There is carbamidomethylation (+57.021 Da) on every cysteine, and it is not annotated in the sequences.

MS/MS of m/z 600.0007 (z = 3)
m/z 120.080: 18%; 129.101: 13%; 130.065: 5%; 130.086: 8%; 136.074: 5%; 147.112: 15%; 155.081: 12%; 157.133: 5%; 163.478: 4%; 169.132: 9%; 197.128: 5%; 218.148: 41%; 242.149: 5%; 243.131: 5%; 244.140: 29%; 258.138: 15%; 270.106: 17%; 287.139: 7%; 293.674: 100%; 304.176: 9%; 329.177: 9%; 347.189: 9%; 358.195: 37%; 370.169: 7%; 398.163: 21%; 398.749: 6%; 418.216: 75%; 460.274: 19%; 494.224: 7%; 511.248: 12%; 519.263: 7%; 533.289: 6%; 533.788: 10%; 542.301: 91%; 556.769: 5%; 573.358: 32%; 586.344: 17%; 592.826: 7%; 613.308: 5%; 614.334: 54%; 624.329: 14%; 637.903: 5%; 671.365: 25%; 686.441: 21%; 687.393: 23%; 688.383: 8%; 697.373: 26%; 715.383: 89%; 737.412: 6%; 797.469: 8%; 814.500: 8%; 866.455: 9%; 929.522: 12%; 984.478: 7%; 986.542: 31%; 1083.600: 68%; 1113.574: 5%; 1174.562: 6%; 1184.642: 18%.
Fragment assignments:
147.112  y1
218.148  y2
347.189  y3
460.274  y4
573.358  y5
686.441  y6
814.500  y7
929.522  y8
986.542  y9
1083.600  y10
542.301  y10(2+)
1184.642  y11
592.826  y11(2+)
304.176  b2
418.216  b3
258.138  b4(2+)
614.334  b5
715.383  b6
358.195  b6(2+)
984.478  b9
556.769  b10(2+)
613.308  b11(2+)
129.101  y1-H2O
130.086  y1-NH3
329.177  y3-H2O
797.469  y7-NH3
398.749  y7-H2O(2+)
533.289  y10-H2O(2+)
533.788  y10-NH3(2+)
697.373  b6-H2O
586.344  a5
155.081  internal-PG
169.132  internal-PV-CO
197.128  internal-PV
242.149  internal-QL
243.131  internal-LE
270.106  internal-PGD
398.163  internal-PGDQ
511.248  internal-PGDQL
624.329  internal-PGDQLI
120.080  immonium F
Interpretation: FRNPVTPGDQLILEAK
Confidence in the match: 0.99
Modified residues: none
Matched intensity: 77%
Cleavages seen: 14 of 15
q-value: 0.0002
Observed mass: 1796.980 Da

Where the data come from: Proteins were proteolysed with trypsin. Spectra were acquired by HCD fragmentation; the instrument was Orbitrap Exploris 480.